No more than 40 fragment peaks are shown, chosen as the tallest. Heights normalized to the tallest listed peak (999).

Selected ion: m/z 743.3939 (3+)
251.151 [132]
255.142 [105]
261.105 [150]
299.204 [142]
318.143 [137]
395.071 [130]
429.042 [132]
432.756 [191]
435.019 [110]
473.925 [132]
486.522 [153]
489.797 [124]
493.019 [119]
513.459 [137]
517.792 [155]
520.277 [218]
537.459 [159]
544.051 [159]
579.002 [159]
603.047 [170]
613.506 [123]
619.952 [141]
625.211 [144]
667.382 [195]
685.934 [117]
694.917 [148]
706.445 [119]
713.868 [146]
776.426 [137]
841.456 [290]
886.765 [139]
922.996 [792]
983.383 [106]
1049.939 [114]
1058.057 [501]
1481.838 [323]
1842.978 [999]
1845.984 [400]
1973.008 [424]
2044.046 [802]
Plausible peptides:
1) LAAEYEAFQDLIEPLPRPR [fairly confident, 90%]
Modifications: none | Calculated monoisotopic mass: 2227.1637 Da | Precursor error: -1.7 ppm | Intensity explained: 19% | Bond coverage: 4 of 18 | From protein: Nucleoside-diphosphate-sugar epimerase (CCNA_02942, A0A0H3CAD1) | Location: 158-176 | Organism: Caulobacter vibrioides
Fragment annotation: 2044.046 y17 | 1973.008 y16 | 667.382 y11^2 | 432.756 y7^2 | 255.142 y2-NH3

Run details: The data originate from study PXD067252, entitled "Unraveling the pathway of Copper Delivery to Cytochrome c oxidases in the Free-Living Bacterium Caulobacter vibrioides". Taxon: Caulobacter vibrioides NA1000. The sample: strain: NA1000; material: whole cells. Digestion: trypsin. MS/MS acquired on timsTOF Pro.